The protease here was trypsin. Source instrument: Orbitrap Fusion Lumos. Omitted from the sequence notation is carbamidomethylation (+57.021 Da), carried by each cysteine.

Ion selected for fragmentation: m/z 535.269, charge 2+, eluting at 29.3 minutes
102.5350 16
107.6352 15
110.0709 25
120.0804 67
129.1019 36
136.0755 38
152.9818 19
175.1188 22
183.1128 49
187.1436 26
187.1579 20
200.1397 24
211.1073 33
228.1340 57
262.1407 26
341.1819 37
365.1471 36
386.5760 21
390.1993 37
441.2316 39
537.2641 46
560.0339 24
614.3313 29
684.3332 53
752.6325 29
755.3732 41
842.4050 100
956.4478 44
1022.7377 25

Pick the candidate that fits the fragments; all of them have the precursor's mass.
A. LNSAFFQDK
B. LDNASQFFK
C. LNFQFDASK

A: LNSAFFQDK. Count the b and y ions that match: 8 for A, 1 for B and 3 for C.

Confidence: firm, 99%
Labelled peaks: 120.0804: imm. F, 129.1019: y1-H2O, 200.1397: a2, 211.1073: b2-NH3, 228.1340: b2, 262.1407: y2, 390.1993: y3, 537.2641: y4, 684.3332: y5, 755.3732: y6, 842.4050: y7, 956.4478: y8